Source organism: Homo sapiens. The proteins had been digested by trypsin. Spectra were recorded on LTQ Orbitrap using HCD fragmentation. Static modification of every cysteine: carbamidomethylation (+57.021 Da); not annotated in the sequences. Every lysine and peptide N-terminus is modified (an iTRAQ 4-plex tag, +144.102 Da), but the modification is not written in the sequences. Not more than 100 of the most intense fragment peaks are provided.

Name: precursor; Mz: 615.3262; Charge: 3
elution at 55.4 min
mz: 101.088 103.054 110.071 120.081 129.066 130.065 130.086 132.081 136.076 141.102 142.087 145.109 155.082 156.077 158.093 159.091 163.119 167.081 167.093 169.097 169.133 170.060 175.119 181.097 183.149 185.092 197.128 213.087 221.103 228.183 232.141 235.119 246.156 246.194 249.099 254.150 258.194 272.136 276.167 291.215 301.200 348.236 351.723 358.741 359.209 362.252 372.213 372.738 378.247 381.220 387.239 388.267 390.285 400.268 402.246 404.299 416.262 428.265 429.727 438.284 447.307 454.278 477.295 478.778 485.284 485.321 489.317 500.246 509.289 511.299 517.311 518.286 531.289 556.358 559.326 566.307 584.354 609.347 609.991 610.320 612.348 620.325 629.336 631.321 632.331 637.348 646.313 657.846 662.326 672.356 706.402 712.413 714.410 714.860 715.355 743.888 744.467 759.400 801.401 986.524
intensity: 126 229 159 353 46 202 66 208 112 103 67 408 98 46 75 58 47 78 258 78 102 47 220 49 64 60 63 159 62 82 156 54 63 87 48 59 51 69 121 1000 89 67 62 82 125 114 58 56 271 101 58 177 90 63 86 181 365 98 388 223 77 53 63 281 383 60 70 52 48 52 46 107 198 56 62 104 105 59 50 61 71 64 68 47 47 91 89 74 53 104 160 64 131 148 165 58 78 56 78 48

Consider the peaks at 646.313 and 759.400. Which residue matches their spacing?
They sit 113.087 apart, and that matches leucine or isoleucine (L/I) (residue mass 113.084).

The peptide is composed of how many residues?
Number of residues: 14.

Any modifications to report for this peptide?
No, none to report.

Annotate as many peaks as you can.
175.12 is y1 +R | 416.26 is y3 +LQ | 531.29 is y4 +D | 646.31 is y5 +D | 759.40 is y6 +L | 986.52 is y8 +NL | 629.34 is y10(2+) +RD | 359.21 is b2 +VD | 372.21 is b5(2+) +VER | 429.73 is b6(2+) +D | 714.86 is b11(2+) | 158.09 is y1-NH3 | 620.33 is y10-H2O(2+) | 145.11 is whole tag | 715.36 is b11(2+)+i

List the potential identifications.
VDVERDNLLDDLQR
P(correct): 0.99

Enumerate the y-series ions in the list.
y1, y3, y4, y5, y6, y8 and y10.

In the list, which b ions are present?
b2, b5, b6 and b11.

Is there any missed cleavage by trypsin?
1 missed: after R5.

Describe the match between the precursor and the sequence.
m/z (calc) = 615.3259; error = +0.6 ppm.